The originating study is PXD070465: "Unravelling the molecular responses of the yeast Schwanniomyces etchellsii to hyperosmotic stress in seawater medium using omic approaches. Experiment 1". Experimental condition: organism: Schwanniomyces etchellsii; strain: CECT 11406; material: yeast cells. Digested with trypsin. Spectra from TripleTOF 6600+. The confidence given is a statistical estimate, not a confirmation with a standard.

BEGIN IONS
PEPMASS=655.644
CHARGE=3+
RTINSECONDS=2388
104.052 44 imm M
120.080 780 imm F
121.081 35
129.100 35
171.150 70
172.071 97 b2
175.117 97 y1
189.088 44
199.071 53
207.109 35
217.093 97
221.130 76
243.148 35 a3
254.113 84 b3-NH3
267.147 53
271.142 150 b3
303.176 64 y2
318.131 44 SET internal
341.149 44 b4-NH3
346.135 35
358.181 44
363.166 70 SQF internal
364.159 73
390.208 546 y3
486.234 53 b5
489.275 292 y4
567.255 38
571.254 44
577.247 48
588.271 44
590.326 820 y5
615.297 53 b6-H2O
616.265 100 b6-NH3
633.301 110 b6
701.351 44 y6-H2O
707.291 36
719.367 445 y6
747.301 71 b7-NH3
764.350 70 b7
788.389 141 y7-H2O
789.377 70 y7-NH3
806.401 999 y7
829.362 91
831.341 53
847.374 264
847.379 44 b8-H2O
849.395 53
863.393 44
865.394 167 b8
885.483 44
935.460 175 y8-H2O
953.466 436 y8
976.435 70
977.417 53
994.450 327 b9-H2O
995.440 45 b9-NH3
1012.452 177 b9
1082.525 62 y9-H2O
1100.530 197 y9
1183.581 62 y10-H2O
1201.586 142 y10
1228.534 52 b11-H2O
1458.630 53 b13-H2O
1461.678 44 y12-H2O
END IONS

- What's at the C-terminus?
  Arginine [R].

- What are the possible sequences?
  - NGVSQFMTFFSETVSQR, 0.99

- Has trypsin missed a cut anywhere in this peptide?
  There are none.

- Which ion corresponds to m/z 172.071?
  The annotation at m/z 172.071 is b2, which stands for the first 2 residues (NG), charge 1+.

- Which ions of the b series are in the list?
  b2, b3, b5, b6, b7, b8 and b9.

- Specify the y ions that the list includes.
  y1, y2, y3, y4, y5, y6, y7, y8, y9 and y10.